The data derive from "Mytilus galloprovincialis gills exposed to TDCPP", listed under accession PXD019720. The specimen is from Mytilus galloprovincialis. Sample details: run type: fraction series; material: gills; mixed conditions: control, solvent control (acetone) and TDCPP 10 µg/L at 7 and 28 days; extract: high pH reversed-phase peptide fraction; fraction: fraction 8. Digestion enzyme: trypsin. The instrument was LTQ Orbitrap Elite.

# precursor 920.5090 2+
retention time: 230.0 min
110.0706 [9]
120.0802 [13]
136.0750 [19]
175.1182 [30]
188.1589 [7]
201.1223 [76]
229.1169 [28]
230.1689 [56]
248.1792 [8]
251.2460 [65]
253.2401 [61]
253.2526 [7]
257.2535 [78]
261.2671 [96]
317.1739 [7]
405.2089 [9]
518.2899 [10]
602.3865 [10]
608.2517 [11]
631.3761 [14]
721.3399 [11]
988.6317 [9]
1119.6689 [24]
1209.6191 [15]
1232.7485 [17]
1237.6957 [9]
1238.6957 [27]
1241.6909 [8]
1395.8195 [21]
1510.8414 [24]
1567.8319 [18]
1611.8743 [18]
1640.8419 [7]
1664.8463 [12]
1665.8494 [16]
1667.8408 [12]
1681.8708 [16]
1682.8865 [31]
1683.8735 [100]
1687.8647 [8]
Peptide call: DLTDYLMK[TMT6plex]ILTER 99%
Mods: a TMT 6/10/11-plex tag on K8; Elemental formula: C79[13C]4H139N18[15N]O25S; Calculated monoisotopic mass: 1839.0015 Da; Intensity explained: 39%; Bonds covered: 10 of 12; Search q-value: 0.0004; Measured neutral mass: 1839.003 Da; Order not shown by the fragments: D1-L2, T11-E12
Interpreted peaks: 136.08 [immonium Y]; 175.12 [y1+]; 201.12 [a2+]; 229.12 [b2+]; 230.17 [cleaved tag]; 405.21 [y3+]; 518.29 [y4+]; 602.39 [int LMK[TMT6plex]]; 608.25 [b5+]; 631.38 [y5+]; 721.34 [b6+]; 988.63 [y6+]; 1119.67 [y7+]; 1209.62 [b8+]; 1232.75 [y8+]; 1395.82 [y9+]; 1510.84 [y10+]; 1611.87 [y11+]